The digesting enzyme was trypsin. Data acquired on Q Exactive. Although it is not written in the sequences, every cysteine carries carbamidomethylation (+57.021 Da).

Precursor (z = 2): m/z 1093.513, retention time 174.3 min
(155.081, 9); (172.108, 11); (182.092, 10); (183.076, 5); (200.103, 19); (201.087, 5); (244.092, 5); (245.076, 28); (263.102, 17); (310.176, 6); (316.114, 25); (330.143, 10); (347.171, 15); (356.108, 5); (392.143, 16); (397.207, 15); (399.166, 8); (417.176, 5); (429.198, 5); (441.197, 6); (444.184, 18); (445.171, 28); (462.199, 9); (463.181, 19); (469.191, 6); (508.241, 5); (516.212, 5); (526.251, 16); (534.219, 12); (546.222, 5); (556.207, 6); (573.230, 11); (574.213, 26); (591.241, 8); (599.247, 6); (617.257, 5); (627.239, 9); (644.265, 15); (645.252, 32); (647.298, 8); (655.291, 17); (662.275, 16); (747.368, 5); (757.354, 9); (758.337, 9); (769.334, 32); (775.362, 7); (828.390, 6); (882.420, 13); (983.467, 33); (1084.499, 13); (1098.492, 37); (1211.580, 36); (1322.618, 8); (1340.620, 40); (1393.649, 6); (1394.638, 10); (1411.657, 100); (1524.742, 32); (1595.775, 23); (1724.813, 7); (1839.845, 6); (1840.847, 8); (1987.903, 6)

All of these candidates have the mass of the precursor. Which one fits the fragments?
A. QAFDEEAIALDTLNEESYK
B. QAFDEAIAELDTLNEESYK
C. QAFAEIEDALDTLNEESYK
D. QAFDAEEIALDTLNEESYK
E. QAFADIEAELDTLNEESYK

It is B, QAFDEAIAELDTLNEESYK. The matched b and y ions number 16 for A, 21 for B, 12 for C, 16 for D and 15 for E.

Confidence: 99%
Ions assigned:
172.11: a2+
182.09: b2-H2O+
183.08: b2-NH3+
200.10: b2+
201.09: internal EA
244.09: internal NE
245.08: internal DE
263.10: internal FD
310.18: y2+
316.11: internal DEA
330.14: b3-NH3+
347.17: b3+
392.14: internal FDE
397.21: y3+
429.20: internal DEAI
444.18: b4-H2O+
445.17: b4-NH3+
462.20: b4+
463.18: internal AFDE
508.24: y4-H2O+
526.25: y4+
573.23: b5-H2O+
574.21: b5-NH3+
591.24: b5+
644.27: b6-H2O+
645.25: b6-NH3+
655.29: y5+
662.28: b6+
747.37: a7+
757.35: b7-H2O+
758.34: b7-NH3+
769.33: y6+
775.36: b7+
828.39: b8-H2O+
882.42: y7+
983.47: y8+
1084.50: p-H2O++
1098.49: y9+
1211.58: y10+
1322.62: y11-H2O+
1340.62: y11+
1393.65: y12-H2O+
1394.64: y12-NH3+
1411.66: y12+
1524.74: y13+
1595.78: y14+
1724.81: y15+
1839.85: y16+
1840.85: y16+ isotope